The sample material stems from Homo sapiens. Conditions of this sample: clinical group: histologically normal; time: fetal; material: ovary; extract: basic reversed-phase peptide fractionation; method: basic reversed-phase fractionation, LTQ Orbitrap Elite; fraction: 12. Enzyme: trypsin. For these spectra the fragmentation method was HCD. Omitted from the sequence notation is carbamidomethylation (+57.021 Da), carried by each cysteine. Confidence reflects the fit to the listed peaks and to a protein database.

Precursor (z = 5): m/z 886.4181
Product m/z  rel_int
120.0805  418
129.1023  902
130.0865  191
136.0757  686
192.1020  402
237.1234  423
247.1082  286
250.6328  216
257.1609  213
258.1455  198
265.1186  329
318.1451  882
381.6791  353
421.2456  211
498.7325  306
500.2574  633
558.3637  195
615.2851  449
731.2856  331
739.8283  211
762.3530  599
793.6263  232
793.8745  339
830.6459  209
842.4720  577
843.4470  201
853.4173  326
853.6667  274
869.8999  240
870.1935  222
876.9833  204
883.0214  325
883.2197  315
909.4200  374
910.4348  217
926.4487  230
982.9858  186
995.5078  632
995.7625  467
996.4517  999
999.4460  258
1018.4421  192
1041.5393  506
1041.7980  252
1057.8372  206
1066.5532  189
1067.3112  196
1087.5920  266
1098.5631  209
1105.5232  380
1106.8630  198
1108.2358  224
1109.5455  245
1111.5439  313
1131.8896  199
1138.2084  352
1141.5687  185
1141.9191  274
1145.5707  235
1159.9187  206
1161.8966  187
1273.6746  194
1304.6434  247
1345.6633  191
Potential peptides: {"KDEENDSKAPPHELTEEEKQQ(+0.98)ILHSEEFLSFFDHSTR": "speculative, 35%", "KDEENDSKAPPHELTEEEKQ(+0.98)QILHSEEFLSFFDHSTR": "speculative, 35%", "KDEEN(+0.98)DSKAPPHELTEEEKQQILHSEEFLSFFDHSTR": "speculative, 15%", "KDEENDSKAPPHELTEEEKQQILHSEEFLSFFDHSTR as its M+1 isotope": "speculative, 5%"}
Source protein: Cytoplasmic dynein 1 intermediate chain 2 (DYNC1I2, Q13409)
Taxon: Homo sapiens
Peak labels (best match): 120.0805: immonium F | 250.6328: y4(2+) | 381.6791: y6(2+) | 498.7325: y8(2+) | 500.2574: y4 | 615.2851: y5 | 731.2856: b6 | 762.3530: y6 | 869.8999: y14(2+) | 883.0214: parent-NH3(5+) | 883.2197: parent-NH3(5+)+i | 909.4200: y7 | 926.4487: y15(2+) | 982.9858: y16(2+) | 996.4517: y8 | 999.4460: b9-H2O | 1105.5232: y27(3+) | 1109.5455: y9 | 1111.5439: y18(2+) | 1304.6434: y21(2+) | 1345.6633: b23(2+)